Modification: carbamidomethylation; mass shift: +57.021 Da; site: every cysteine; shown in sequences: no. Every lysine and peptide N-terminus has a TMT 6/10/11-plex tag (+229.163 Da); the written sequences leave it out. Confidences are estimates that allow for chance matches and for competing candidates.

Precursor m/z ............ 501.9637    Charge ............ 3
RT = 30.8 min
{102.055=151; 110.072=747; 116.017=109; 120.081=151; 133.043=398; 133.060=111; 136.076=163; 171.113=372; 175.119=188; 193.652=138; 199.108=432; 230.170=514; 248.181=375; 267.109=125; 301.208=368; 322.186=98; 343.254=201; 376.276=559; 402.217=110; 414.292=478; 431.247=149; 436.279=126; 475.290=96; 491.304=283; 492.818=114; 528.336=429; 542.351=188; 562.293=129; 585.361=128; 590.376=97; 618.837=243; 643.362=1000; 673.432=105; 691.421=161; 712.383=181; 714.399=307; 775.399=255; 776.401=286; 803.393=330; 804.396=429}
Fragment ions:
376.276 y1
491.304 y2
590.376 y3
691.421 y4
301.208 b1
414.292 b2
585.361 b4
714.399 b5
102.055 imm E
230.170 tag ion
Proposed peptide: AIGNEVTVDK
ID confidence: 0.98
Next best: none in contention
PTMs: only the fixed ones; Precursor error: -1.2 ppm; Share of listed intensity explained: 28%; From protein: CDC16 cell division cycle 16 homolog (S. cerevisiae) (Cdc16, Q4V884); Protein's organism: Rattus norvegicus; Residues the ladder does not order: G3-N4

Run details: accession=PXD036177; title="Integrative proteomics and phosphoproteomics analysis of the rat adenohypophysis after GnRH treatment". The sample under study is from Rattus norvegicus. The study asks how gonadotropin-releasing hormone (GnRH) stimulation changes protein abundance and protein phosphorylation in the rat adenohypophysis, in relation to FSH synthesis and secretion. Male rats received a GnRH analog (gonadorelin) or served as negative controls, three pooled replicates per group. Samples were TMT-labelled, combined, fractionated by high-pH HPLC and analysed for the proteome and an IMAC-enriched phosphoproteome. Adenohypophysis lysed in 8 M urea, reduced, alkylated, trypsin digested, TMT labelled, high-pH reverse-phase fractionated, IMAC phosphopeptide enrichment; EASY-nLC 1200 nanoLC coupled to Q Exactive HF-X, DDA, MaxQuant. Sample details: material: adenohypophysis; multiplexed conditions: negative control and GnRH (gonadorelin) treated. enzyme=trypsin. Fragmented by HCD.